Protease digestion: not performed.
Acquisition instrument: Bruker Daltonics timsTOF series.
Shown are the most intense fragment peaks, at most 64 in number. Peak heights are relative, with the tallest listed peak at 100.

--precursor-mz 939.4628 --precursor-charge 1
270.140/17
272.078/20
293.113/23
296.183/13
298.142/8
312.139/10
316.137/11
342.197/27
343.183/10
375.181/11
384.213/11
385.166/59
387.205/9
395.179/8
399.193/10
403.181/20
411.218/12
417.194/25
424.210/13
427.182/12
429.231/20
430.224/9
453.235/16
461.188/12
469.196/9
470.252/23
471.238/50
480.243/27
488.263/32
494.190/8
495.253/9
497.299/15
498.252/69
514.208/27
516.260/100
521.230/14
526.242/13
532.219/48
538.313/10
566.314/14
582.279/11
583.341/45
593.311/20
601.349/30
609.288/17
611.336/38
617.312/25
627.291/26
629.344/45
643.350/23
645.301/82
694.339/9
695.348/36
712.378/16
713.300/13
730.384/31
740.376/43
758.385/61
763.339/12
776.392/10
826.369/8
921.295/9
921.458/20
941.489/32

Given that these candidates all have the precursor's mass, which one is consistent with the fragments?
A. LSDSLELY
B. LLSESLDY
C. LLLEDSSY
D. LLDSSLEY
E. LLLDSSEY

Candidate D, LLDSSLEY.

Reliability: very high, 99%
Peak labels: y2-18 = 293.11, b3 = 342.20, LDSS internal = 403.18, b4-18 = 411.22, SSLE internal = 417.19, y3 = 424.21, b4 = 429.23, a5 = 488.26, b5-18 = 498.25, b5 = 516.26, a6 = 601.35, b6-18 = 611.34, b6 = 629.34, y6 = 713.30, a7 = 730.38, b7-18 = 740.38, b7 = 758.39, y7 = 826.37, p-18 = 921.46